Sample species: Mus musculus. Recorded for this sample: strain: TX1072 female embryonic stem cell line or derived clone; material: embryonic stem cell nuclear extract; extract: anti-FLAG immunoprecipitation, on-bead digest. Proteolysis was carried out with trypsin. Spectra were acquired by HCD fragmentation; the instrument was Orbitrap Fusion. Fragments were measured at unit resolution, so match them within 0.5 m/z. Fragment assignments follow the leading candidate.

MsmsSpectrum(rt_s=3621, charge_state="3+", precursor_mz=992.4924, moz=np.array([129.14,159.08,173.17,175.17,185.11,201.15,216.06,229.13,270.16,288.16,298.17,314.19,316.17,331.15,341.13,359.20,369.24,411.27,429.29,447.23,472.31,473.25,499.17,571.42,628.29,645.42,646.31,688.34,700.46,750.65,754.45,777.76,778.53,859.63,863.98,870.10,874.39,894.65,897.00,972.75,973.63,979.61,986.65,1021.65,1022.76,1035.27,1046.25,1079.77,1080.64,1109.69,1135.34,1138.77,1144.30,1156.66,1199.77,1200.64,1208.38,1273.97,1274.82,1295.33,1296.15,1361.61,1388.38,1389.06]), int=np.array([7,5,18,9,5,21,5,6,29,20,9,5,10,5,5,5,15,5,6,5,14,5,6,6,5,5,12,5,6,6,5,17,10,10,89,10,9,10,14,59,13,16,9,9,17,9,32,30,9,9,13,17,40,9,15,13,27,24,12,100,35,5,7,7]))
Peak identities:
175.17: y1 +R
472.31: y4 +PAE
777.76: y14^2+
859.63: y15^2+ +Y
972.75: y17^2+ +PE
1046.25: y18^2+ +F
1295.33: y23^2+
863.98: y23^3+
897.00: y24^3+ +V
1388.38: y25^2+ +S
201.15: b2 +TV
288.16: b3 +S
270.16: b3-H2O
369.24: b4-H2O
173.17: a2
359.20: a4
1138.77: y20^2+ or b21^2+
986.65: precursor-H2O^3+
473.25: y4 isotope
Sequence: TVSVPSEGQFPEYPQEGTTKLEVPAER (0.99)
Modifications: none
Molecular formula: C131H203N33O46
Calculated mass: 2974.4560 Da
Cleavages seen: 9 of 26
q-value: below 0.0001
Protein: RAS protein activator like 2 (Rasal2, E9PW37)
Location: 131-157
Measured neutral mass: 2974.455 Da
Residues the ladder does not order: T1-V2, P5-Q9, P11-E12, P14-V23, P24-E26